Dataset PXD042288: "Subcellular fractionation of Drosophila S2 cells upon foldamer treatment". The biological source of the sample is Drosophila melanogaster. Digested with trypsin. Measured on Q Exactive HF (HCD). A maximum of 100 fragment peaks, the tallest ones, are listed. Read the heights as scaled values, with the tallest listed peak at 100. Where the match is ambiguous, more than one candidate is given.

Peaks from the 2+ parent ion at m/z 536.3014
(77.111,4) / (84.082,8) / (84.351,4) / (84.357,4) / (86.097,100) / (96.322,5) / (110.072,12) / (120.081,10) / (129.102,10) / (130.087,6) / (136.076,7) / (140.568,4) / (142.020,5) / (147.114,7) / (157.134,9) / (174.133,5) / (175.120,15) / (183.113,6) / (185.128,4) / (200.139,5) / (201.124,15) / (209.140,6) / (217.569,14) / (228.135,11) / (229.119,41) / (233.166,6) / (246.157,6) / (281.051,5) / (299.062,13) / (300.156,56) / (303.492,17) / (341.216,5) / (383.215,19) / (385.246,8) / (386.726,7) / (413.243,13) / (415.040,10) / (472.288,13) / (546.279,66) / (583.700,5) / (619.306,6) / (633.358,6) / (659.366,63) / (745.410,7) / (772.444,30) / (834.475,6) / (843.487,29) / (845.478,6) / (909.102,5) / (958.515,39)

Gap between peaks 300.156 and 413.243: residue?
Gap of 113.087 observed, consistent with residue mass 113.084 for leucine or isoleucine (L/I).

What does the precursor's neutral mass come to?
1070.588 Da, which is the difference m/z − 1.00728 multiplied by 2.

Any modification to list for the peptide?
No, none.

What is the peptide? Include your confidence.
IDALIYHAR
ID confidence: secure, 99%

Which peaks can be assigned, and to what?
86.097 imm L/I, 110.072 imm H, 136.076 imm Y, 157.134 int AL-CO, 175.120 y_1, 185.128 int AL, 201.124 a_2, 229.119 b_2, 246.157 y_2, 300.156 b_3, 383.215 y_3, 385.246 a_4, 386.726 y_6^2, 413.243 b_4, 546.279 y_4, 659.366 y_5, 772.444 y_6, 843.487 y_7, 958.515 y_8

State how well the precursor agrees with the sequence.
The theoretical value, m/z 536.3009, yields a relative error of +0.9 ppm.

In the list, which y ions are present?
y1, y2, y3, y4, y5, y6, y7 and y8.